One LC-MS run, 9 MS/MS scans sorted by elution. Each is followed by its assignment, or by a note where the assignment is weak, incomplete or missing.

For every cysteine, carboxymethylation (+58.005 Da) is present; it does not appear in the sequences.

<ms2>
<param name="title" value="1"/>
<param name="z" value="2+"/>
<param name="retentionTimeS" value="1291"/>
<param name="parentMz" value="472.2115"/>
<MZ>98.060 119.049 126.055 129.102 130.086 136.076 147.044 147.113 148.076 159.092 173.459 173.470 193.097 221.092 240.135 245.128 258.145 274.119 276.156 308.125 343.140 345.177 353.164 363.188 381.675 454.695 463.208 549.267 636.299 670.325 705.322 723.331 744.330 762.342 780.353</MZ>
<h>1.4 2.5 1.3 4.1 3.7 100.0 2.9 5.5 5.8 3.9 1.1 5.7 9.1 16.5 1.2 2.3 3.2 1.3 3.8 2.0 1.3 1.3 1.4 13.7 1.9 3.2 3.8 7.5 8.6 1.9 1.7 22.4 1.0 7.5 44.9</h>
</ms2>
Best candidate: YGSSWSEK (confidence 99%)
Ion assignments:
| m/z | ion |
|---|---|
| 147.113 | y_1 |
| 276.156 | y_2 |
| 363.188 | y_3 |
| 549.267 | y_4 |
| 636.299 | y_5 |
| 723.331 | y_6 |
| 780.353 | y_7 |
| 221.092 | b_2 |
| 308.125 | b_3 |
| 129.102 | y_1-H2O |
| 130.086 | y_1-NH3 |
| 258.145 | y_2-H2O |
| 345.177 | y_3-H2O |
| 705.322 | y_6-H2O |
| 353.164 | y_6-H2O++ |
| 762.342 | y_7-H2O |
| 381.675 | y_7-H2O++ |
| 193.097 | a_2 |
| 463.208 | parent-H2O++ |
| 274.119 | internal SW |
| 136.076 | immonium Y |
| 159.092 | immonium W |

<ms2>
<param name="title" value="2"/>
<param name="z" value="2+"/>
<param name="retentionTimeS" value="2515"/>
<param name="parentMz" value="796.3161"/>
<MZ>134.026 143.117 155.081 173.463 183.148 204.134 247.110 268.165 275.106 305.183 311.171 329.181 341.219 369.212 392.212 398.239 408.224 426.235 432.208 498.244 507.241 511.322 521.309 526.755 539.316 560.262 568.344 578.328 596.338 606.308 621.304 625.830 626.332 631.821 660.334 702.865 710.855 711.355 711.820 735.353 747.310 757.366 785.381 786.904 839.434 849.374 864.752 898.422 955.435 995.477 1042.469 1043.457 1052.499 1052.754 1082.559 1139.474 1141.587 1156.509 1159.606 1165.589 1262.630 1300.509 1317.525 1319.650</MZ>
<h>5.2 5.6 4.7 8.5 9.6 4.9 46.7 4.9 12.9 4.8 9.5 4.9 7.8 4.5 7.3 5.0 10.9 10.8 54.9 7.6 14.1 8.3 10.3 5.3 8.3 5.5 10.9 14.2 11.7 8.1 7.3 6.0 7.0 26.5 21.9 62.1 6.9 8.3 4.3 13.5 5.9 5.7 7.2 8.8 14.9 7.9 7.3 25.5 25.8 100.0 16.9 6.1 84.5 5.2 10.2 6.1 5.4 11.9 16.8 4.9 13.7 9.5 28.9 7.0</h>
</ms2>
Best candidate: CICNSGYEVDSTGK (confidence 99%)
Ion assignments:
| m/z | ion |
|---|---|
| 204.134 | y_2 |
| 305.183 | y_3 |
| 392.212 | y_4 |
| 507.241 | y_5 |
| 606.308 | y_6 |
| 735.353 | y_7 |
| 898.422 | y_8 |
| 955.435 | y_9 |
| 1042.469 | y_10 |
| 1156.509 | y_11 |
| 1317.525 | y_12 |
| 275.106 | b_2 |
| 1139.474 | y_11-NH3 |
| 1300.509 | y_12-NH3 |
| 134.026 | a_1 |
| 247.110 | a_2 |

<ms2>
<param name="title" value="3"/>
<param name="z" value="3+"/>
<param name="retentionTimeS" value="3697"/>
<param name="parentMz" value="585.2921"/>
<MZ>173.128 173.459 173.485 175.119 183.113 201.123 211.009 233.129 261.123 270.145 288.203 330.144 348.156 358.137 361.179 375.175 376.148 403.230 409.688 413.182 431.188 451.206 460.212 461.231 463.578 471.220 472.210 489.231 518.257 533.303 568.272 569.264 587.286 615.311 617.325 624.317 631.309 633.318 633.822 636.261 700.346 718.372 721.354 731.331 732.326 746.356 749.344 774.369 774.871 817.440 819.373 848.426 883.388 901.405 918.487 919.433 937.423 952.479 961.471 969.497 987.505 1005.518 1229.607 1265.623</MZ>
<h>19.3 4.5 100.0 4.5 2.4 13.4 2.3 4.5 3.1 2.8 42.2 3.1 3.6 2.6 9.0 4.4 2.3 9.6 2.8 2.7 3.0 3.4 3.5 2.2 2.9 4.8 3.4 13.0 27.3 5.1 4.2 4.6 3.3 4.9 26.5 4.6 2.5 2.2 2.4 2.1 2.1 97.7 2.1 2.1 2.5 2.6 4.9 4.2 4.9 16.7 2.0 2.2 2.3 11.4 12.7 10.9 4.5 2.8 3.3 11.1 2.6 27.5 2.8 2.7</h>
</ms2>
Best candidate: ISSSNPYSTVTVDDIR (confidence 99%)
Ion assignments:
| m/z | ion |
|---|---|
| 175.119 | y_1 |
| 288.203 | y_2 |
| 403.230 | y_3 |
| 518.257 | y_4 |
| 617.325 | y_5 |
| 718.372 | y_6 |
| 817.440 | y_7 |
| 918.487 | y_8 |
| 1005.518 | y_9 |
| 1265.623 | y_11 |
| 633.318 | y_11++ |
| 201.123 | b_2 |
| 489.231 | b_5 |
| 749.344 | b_7 |
| 937.423 | b_9 |
| 987.505 | y_9-H2O |
| 624.317 | y_11-H2O++ |
| 183.113 | b_2-H2O |
| 270.145 | b_3-H2O |
| 471.220 | b_5-H2O |
| 568.272 | b_6-H2O |
| 731.331 | b_7-H2O |
| 732.326 | b_7-NH3 |
| 173.128 | a_2 |
| 721.354 | a_7 |
| 233.129 | internal PY-CO |
| 261.123 | internal PY |
| 330.144 | internal PYS-H2O |
| 348.156 | internal PYS |
| 376.148 | internal SSSN |
| 633.822 | y_11++ 13C |

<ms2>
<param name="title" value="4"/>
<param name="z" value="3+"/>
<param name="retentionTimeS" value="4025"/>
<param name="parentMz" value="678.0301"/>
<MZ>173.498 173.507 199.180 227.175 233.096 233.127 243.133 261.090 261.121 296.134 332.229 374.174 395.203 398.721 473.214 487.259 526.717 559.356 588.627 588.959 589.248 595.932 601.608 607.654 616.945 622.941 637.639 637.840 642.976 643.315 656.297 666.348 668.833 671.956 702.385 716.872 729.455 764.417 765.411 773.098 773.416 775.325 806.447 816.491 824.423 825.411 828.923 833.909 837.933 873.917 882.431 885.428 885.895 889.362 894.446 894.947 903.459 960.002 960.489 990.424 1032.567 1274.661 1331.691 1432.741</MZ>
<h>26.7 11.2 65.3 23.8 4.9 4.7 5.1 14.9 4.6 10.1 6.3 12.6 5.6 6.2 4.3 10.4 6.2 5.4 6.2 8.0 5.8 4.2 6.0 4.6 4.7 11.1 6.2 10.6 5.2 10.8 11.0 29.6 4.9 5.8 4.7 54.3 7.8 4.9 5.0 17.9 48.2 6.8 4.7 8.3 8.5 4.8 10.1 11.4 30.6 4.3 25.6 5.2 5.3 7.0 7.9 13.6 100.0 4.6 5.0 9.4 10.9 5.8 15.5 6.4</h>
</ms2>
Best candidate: LIMELTGGGQESSGLNLGKK (confidence 99%)
Ion assignments:
| m/z | ion |
|---|---|
| 332.229 | y_3 |
| 559.356 | y_5 |
| 729.455 | y_7 |
| 816.491 | y_8 |
| 1032.567 | y_10 |
| 1274.661 | y_13 |
| 637.840 | y_13++ |
| 1331.691 | y_14 |
| 666.348 | y_14++ |
| 1432.741 | y_15 |
| 716.872 | y_15++ |
| 773.416 | y_16++ |
| 837.933 | y_17++ |
| 903.459 | y_18++ |
| 960.002 | y_19++ |
| 227.175 | b_2 |
| 487.259 | b_4 |
| 764.417 | y_16-H2O++ |
| 828.923 | y_17-H2O++ |
| 894.446 | y_18-H2O++ |
| 894.947 | y_18-NH3++ |
| 199.180 | a_2 |
| 233.096 | internal ME-CO |
| 243.133 | internal EL |
| 261.090 | internal ME |
| 374.174 | internal IME |

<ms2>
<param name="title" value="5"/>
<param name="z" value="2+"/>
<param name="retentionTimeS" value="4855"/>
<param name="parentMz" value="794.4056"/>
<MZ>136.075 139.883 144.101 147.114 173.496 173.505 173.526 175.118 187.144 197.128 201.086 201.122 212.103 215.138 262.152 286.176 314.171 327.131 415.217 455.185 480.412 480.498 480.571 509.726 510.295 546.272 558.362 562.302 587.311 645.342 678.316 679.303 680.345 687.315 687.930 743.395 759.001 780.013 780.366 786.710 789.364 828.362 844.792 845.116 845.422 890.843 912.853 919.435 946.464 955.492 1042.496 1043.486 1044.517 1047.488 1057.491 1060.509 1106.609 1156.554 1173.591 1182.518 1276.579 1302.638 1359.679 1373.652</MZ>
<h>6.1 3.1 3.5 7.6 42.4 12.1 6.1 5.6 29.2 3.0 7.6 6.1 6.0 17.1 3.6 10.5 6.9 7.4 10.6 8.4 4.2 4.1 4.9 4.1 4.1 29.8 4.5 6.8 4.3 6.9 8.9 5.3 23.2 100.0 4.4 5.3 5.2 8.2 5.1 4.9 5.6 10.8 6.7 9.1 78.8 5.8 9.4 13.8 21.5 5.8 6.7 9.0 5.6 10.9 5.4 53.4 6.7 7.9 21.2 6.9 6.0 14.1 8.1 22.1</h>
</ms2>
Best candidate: TLAELNTPGELCIR (confidence 99%)
Ion assignments:
| m/z | ion |
|---|---|
| 175.118 | y_1 |
| 562.302 | y_4 |
| 845.422 | y_7 |
| 946.464 | y_8 |
| 1060.509 | y_9 |
| 1173.591 | y_10 |
| 587.311 | y_10++ |
| 1302.638 | y_11 |
| 1373.652 | y_12 |
| 215.138 | b_2 |
| 286.176 | b_3 |
| 415.217 | b_4 |
| 743.395 | b_7 |
| 1042.496 | y_9-H2O |
| 1043.486 | y_9-NH3 |
| 1156.554 | y_10-NH3 |
| 197.128 | b_2-H2O |
| 510.295 | b_5-H2O |
| 187.144 | a_2 |
| 201.086 | internal AE |
| 314.171 | internal LAE |

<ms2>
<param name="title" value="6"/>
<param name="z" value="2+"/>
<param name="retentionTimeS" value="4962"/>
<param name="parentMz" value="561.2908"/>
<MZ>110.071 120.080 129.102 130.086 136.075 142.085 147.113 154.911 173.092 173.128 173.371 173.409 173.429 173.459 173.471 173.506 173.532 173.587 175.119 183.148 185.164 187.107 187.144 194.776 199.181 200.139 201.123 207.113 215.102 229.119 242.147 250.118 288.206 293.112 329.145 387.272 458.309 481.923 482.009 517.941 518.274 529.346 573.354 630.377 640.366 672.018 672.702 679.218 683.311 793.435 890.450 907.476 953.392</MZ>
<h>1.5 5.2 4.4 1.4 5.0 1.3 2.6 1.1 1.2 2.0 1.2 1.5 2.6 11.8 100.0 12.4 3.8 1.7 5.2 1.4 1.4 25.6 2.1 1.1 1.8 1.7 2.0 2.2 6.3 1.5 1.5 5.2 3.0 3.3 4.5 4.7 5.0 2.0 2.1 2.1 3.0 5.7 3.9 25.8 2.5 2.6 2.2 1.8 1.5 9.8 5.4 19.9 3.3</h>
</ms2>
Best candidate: DVNYGWVIR (confidence 99%)
Ion assignments:
| m/z | ion |
|---|---|
| 175.119 | y_1 |
| 288.206 | y_2 |
| 387.272 | y_3 |
| 573.354 | y_4 |
| 630.377 | y_5 |
| 793.435 | y_6 |
| 907.476 | y_7 |
| 215.102 | b_2 |
| 329.145 | b_3 |
| 890.450 | y_7-NH3 |
| 187.107 | a_2 |
| 136.075 | immonium Y |

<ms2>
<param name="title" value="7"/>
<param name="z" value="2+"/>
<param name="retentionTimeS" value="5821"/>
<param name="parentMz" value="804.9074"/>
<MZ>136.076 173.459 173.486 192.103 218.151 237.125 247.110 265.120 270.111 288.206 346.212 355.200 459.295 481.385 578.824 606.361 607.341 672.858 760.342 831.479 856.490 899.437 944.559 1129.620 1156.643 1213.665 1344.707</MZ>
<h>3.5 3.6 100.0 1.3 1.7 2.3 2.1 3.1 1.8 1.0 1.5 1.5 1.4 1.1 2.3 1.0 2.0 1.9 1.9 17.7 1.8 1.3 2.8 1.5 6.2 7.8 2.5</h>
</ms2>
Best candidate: YTMGPDLPQFLQAK (confidence 99%)
Ion assignments:
| m/z | ion |
|---|---|
| 218.151 | y_2 |
| 346.212 | y_3 |
| 459.295 | y_4 |
| 606.361 | y_5 |
| 831.479 | y_7 |
| 944.559 | y_8 |
| 1156.643 | y_10 |
| 578.824 | y_10++ |
| 1213.665 | y_11 |
| 607.341 | y_11++ |
| 1344.707 | y_12 |
| 672.858 | y_12++ |
| 265.120 | b_2 |
| 247.110 | b_2-H2O |
| 760.342 | b_7-H2O |
| 237.125 | a_2 |
| 270.111 | internal GPD |
| 136.076 | immonium Y |

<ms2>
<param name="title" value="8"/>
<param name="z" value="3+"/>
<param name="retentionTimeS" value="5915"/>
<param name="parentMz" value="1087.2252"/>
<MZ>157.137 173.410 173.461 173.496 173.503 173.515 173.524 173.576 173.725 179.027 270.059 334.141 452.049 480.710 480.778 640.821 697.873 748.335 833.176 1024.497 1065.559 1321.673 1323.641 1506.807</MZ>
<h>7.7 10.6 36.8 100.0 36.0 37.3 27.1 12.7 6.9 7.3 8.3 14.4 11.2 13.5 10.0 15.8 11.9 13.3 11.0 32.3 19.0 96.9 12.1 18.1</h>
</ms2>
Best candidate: LLAEKPPDEASELIFEGVPVTPEPADAEPAK (confidence 60%)
Ion assignments:
| m/z | ion |
|---|---|
| 1024.497 | y_10 |
| 1321.673 | y_13 |
| 640.821 | b_12++ |
| 1506.807 | b_14 |
| 334.141 | internal FEG |

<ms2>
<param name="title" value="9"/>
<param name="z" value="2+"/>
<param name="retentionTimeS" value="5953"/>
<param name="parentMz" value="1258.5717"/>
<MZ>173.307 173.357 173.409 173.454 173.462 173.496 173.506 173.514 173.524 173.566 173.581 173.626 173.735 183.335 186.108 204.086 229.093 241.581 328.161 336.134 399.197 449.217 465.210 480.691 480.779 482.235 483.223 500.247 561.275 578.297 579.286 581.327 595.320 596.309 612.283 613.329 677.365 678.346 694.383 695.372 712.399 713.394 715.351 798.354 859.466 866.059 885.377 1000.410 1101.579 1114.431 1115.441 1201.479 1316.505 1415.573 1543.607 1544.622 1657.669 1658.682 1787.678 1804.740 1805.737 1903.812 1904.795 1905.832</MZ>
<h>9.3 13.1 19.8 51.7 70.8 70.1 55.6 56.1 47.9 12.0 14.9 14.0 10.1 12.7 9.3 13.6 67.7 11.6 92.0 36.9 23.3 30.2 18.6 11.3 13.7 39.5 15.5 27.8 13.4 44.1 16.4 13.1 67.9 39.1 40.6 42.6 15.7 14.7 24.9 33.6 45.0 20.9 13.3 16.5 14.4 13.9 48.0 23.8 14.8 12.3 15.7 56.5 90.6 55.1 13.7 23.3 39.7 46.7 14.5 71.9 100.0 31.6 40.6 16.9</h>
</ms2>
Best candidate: NNVATLVFNQVDSNDSGEYICR (confidence 99%)
Ion assignments:
| m/z | ion |
|---|---|
| 336.134 | y_2 |
| 449.217 | y_3 |
| 612.283 | y_4 |
| 885.377 | y_7 |
| 1000.410 | y_8 |
| 1201.479 | y_10 |
| 1316.505 | y_11 |
| 1415.573 | y_12 |
| 1657.669 | y_14 |
| 1804.740 | y_15 |
| 1903.812 | y_16 |
| 229.093 | b_2 |
| 328.161 | b_3 |
| 399.197 | b_4 |
| 500.247 | b_5 |
| 613.329 | b_6 |
| 712.399 | b_7 |
| 859.466 | b_8 |
| 482.235 | b_5-H2O |
| 483.223 | b_5-NH3 |
| 595.320 | b_6-H2O |
| 596.309 | b_6-NH3 |
| 694.383 | b_7-H2O |
| 695.372 | b_7-NH3 |
| 1658.682 | y_14 13C |
| 1805.737 | y_15 13C |

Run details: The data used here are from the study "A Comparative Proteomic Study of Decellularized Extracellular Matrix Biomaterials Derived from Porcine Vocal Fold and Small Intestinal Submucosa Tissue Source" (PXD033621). Organism of origin: Sus scrofa. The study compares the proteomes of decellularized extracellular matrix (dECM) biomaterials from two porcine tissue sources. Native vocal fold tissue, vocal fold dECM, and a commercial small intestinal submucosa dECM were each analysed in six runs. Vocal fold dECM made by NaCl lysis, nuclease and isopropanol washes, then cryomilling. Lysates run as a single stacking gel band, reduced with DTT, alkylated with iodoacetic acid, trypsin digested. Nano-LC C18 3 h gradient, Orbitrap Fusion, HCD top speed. Conditions of this sample: material: vocal fold; treatment: decellularized. The protease here was trypsin. Measured on Orbitrap Fusion.